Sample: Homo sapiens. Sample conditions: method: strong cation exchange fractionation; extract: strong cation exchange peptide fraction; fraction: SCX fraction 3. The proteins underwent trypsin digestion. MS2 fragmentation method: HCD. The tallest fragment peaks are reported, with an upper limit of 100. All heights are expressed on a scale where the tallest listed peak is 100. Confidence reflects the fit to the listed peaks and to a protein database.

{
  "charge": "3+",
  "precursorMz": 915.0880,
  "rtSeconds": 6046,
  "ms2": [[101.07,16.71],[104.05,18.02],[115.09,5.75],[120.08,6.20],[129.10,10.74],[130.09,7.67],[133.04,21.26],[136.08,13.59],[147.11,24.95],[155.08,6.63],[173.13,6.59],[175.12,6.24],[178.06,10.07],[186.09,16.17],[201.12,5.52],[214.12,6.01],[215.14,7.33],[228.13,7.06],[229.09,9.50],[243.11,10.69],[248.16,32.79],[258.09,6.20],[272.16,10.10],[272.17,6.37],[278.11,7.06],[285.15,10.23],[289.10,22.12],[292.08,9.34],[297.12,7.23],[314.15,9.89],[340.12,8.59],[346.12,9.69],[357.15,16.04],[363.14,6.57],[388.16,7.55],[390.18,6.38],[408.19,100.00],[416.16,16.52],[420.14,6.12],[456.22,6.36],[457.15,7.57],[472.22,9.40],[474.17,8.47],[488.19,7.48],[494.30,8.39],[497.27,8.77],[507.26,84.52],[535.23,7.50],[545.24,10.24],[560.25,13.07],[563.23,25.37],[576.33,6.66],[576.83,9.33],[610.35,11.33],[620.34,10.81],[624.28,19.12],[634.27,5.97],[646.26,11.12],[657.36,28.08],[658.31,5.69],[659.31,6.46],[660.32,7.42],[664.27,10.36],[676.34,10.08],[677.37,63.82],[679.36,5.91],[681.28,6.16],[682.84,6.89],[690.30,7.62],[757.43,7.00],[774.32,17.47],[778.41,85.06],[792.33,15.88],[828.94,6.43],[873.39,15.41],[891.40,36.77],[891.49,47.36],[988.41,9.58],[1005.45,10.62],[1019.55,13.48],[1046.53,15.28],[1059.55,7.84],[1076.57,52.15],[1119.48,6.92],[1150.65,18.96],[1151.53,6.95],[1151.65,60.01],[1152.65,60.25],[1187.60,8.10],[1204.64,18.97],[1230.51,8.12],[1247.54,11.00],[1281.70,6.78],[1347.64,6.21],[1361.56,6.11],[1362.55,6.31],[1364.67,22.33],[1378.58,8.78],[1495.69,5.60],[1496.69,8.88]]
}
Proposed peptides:
1. TGPC(+57.02)FTQVNNQMC(+57.02)QGQLTGIVC(+57.02)TK via the M+1 peak (confidence 0.90)
Modified residues: carbamidomethylation on C4, carbamidomethylation on C13 and carbamidomethylation on C22 | Elemental formula: C112H184N34O38S4 | Theoretical neutral mass: 2741.2394 Da | Backbone bonds with an ion: 20 of 23 | Taxon: Homo sapiens | Observed mass: 2742.242 Da (M+1 peak)
Peaks accounted for: 101.07 = immonium Q; 104.05 = immonium M; 120.08 = immonium F; 129.10 = y1-H2O; 130.09 = y1-NH3; 133.04 = immonium C(cam); 147.11 = y1; 155.08 = internal-GP; 186.09 = internal-QG; 214.12 = internal-VN; 215.14 = internal-LT; 228.13 = a3; 229.09 = internal-NN; 243.11 = internal-NQ; 248.16 = y2; 258.09 = internal-PC(+57.02); 272.16 = internal-LTG; 289.10 = internal-C(+57.02)Q; 292.08 = internal-MC(+57.02); 314.15 = internal-QGQ; 346.12 = internal-C(+57.02)QG; 357.15 = internal-NNQ; 388.16 = a4; 390.18 = y3-H2O; 408.19 = y3; 416.16 = b4; 420.14 = internal-QMC(+57.02); 456.22 = internal-QVNN; 474.17 = internal-C(+57.02)QGQ; 488.19 = internal-NNQM; 507.26 = y4; 535.23 = a5; 563.23 = b5; 620.34 = y5; 634.27 = internal-PC(+57.02)FTQ; 646.26 = b6-H2O; 664.27 = b6; 677.37 = y6; 682.84 = y12++; 774.32 = b7-H2O; 778.41 = y7; 792.33 = b7; 873.39 = b8-H2O; 891.40 = b8; 891.49 = y8; 988.41 = b9-NH3; 1005.45 = b9; 1019.55 = y9; 1059.55 = y10-NH3; 1076.57 = y10; 1119.48 = b10; 1187.60 = y11-NH3; 1204.64 = y11; 1230.51 = b11-NH3; 1247.54 = b11; 1347.64 = y12-NH3; 1361.56 = b12-NH3; 1362.55 = b12-NH3 M+1; 1364.67 = y12; 1378.58 = b12; 1495.69 = y13; 1496.69 = y13 M+1